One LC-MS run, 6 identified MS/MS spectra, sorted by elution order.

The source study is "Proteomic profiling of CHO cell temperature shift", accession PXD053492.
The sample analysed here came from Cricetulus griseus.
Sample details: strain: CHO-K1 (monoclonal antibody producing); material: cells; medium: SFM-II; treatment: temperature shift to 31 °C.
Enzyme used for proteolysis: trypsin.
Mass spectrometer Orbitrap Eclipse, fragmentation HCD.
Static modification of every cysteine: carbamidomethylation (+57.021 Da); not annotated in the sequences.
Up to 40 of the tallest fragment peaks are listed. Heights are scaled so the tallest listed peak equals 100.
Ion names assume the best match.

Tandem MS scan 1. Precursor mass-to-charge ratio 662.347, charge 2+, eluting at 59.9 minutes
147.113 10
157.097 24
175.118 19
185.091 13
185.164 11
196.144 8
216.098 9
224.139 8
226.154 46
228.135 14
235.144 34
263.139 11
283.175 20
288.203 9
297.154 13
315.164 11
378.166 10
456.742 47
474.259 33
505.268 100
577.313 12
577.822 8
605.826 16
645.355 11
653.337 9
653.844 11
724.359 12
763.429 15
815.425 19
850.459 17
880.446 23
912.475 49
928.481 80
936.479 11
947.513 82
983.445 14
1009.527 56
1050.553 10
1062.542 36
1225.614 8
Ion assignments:
y1 +R	175.118
y7	815.425
y8 +P	912.475
y8(2+)	456.742
y9 +P	1009.527
y9(2+)	505.268
b2 +VG	157.097
b3 +A	228.135
b4 +S	315.164
b4-18	297.154
precursor-18(2+)	653.337
internal GAS	216.098
precursor-18(2+) iso1	653.844
Suggested sequence: VGASPPPVSELDR, 99%

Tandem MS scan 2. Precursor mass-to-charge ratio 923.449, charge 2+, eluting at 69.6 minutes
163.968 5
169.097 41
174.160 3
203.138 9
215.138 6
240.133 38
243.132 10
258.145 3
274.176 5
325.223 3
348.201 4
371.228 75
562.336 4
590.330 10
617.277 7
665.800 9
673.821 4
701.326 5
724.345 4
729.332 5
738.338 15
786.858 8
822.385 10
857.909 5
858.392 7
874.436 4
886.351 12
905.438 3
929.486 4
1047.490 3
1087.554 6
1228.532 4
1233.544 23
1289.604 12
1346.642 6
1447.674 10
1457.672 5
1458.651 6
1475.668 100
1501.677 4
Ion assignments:
y2 +AI	203.138
y3 +A	274.176
y4 +P	371.228
b2 +LE	243.132
b5 +PLH	590.330
b8 +PNQ	929.486
b10 +GT	1087.554
b12 +SD	1289.604
b13 +G	1346.642
b13(2+)	673.821
b14 +E	1475.668
b14(2+)	738.338
b15(2+) +P	786.858
b16(2+) +A	822.385
b17(2+) +A	857.909
y17-17(2+)	858.392
b14-18	1457.672
b14-17	1458.651
b14-18(2+)	729.332
a2	215.138
a5	562.336
a14	1447.674
internal PA	169.097
internal PAA	240.133
internal PLH	348.201
Suggested sequence: LEPLHPNQGTSDGEPAAI, 99%

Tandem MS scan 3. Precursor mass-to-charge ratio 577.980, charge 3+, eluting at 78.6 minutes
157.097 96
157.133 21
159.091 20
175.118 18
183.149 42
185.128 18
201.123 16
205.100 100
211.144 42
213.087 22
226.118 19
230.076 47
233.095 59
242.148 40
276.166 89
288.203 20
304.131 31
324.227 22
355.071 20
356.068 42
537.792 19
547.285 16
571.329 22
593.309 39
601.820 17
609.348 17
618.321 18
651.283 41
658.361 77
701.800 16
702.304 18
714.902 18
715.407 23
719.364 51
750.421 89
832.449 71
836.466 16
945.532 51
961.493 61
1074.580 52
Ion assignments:
y1 +R	175.118
y2 +L	288.203
y7	832.449
y8 +E	961.493
y9 +I	1074.580
y9(2+)	537.792
y10(2+) +Q	601.820
y12(2+) +IL	714.902
y13(2+) +A	750.421
b2 +TM	233.095
b3 +A	304.131
b6 +ILQ	658.361
y10-17(2+)	593.309
a2	205.100
internal AI-28	157.133
internal AI	185.128
internal LQ	242.148
y12(2+) iso1	715.407
Suggested sequence: TMAILQIESEKAELR, 99%

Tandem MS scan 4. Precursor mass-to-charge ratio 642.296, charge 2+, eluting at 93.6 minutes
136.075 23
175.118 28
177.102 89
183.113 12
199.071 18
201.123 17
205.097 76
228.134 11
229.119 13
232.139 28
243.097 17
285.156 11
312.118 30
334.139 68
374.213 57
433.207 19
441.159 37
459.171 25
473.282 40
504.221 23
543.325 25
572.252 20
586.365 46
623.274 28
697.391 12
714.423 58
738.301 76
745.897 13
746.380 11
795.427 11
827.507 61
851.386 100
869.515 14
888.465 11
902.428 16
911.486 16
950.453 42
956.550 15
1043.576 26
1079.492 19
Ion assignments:
y1 +R	175.118
y2 +G	232.139
y5 +EFD	623.274
y6 +D	738.301
y7 +I	851.386
y8 +V	950.453
y9 +E	1079.492
b2 +GF	205.097
b3 +E	334.139
b4 +V	433.207
a2	177.102
internal EV-28	201.123
internal EV	229.119
Suggested sequence: GFEVIDEFDGR, 99%

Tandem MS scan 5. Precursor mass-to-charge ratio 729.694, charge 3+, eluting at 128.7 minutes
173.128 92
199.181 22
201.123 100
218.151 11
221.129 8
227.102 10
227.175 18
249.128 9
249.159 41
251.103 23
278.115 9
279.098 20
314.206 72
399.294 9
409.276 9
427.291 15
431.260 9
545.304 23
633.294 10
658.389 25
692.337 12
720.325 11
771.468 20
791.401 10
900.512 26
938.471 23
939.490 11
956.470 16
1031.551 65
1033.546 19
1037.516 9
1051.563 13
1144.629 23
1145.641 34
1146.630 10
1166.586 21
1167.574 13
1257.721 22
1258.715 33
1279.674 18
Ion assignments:
y5	692.337
y6 +V	791.401
y7 +F	938.471
y8 +I	1051.563
y9 +D	1166.586
y10 +L	1279.674
y8-18	1033.546
a2	249.159
Suggested sequence: LYDDNSSLLDIFVEMEKR, 90%
Probable co-eluting peptide: TVLIMELINNVAK [z=2] - b2 201.123, y2 218.151, b3 314.206, b4 427.291, y4 431.260, y5 545.304, y6 658.389, y7 771.468, y8 900.512, y9 1031.551, y10 1144.629, y11 1257.721

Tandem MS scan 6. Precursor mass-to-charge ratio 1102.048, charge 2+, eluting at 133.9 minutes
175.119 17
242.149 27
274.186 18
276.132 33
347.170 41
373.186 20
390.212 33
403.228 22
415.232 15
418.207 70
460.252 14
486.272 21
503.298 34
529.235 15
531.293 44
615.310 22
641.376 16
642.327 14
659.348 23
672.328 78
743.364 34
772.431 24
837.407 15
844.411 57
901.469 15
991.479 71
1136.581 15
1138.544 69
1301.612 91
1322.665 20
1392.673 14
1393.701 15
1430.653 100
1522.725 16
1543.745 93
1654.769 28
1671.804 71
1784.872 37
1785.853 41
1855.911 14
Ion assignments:
y1 +R	175.119
y2 +V	274.186
y3 +E	403.228
y5 +PD	615.310
y6 +G	672.328
y7 +A	743.364
y8 +T	844.411
y9 +F	991.479
y10 +F	1138.544
y11 +Y	1301.612
y12 +E	1430.653
y13 +L	1543.745
y14 +Q	1671.804
y15 +L	1784.872
y16 +A	1855.911
b3 +AGF	276.132
b4 +A	347.170
b5 +A	418.207
b6 +L	531.293
b7 +Q	659.348
b8 +L	772.431
b9 +E	901.469
y14-17	1654.769
b7-17	642.327
a5	390.212
a6	503.298
internal LQ	242.149
Suggested sequence: AGFAALQLEYFFTAGPDEVR with an M+1 precursor, 90%